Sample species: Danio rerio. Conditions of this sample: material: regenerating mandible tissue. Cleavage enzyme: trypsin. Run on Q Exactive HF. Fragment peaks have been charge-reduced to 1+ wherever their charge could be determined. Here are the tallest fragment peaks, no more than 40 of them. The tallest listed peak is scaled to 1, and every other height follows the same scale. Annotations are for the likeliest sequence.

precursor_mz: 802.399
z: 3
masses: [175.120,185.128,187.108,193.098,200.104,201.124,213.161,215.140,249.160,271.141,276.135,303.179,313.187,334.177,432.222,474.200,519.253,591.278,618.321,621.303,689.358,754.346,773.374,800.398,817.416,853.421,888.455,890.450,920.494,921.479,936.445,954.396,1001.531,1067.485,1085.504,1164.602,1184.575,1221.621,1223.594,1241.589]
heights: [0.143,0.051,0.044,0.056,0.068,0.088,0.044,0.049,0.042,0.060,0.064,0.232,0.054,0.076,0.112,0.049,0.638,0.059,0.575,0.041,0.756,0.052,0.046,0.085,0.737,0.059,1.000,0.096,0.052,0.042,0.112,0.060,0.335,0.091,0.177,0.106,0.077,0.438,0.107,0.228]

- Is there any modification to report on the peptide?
  No, nothing to report.

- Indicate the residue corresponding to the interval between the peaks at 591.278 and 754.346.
  The step is 163.068; tyrosine (Y) has residue mass 163.063 and matches it.

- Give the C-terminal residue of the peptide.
  Arginine, R.

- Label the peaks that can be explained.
  175.120 [y1], 185.128 [int LA], 187.108 [b2], 200.104 [int AQ], 201.124 [int SL], 213.161 [int LV], 271.141 [int AQA], 276.135 [int FQ], 303.179 [y2], 313.187 [int LAQ], 334.177 [b3], 432.222 [y3], 519.253 [y4], 591.278 [b5], 618.321 [y5], 689.358 [y6], 754.346 [b6], 800.398 [y7-NH3], 817.416 [y7], 888.455 [y8], 954.396 [b8-H2O], 1001.531 [y9], 1067.485 [b9-H2O], 1085.504 [b9], 1164.602 [y10], 1184.575 [b10], 1221.621 [y11], 1241.589 [b11]

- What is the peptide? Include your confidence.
  VSFQEYMSLVGYLAQAVSEQR, probability 0.99

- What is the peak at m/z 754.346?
  It is b6 at m/z 754.346: the first 6 residues (VSFQEY), charge 1+.

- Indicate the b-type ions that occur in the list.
  b2, b3, b5, b6, b9, b10 and b11.

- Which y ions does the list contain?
  y1, y2, y3, y4, y5, y6, y7, y8, y9, y10 and y11.